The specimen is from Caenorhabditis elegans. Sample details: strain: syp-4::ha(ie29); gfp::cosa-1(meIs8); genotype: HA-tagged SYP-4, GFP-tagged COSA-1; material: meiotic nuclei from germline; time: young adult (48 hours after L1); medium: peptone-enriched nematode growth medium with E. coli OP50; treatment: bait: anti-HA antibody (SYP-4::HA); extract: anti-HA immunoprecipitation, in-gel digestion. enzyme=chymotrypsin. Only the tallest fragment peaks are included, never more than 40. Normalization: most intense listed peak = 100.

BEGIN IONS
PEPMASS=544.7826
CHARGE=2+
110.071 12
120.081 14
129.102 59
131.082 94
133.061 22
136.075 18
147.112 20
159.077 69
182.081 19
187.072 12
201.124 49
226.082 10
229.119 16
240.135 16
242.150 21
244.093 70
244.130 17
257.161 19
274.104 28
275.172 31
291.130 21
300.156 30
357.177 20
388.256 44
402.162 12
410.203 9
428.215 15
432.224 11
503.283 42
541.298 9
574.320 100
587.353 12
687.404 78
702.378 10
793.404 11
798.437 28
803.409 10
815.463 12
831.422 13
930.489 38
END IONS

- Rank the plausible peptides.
  1) SADQLADLQK	99%

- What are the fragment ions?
  y1-18: 129.102
a2: 131.082
y1: 147.112
b2: 159.077
AD internal: 187.072
DL-28 internal: 201.124
DL internal: 229.119
QL internal: 242.150
DQ internal: 244.093
y2-18: 257.161
b3: 274.104
y2: 275.172
LAD internal: 300.156
DQL internal: 357.177
y3: 388.256
b4: 402.162
ADQL internal: 428.215
y4: 503.283
y5: 574.320
y6: 687.404
y7-17: 798.437
y7: 815.463
y8: 930.489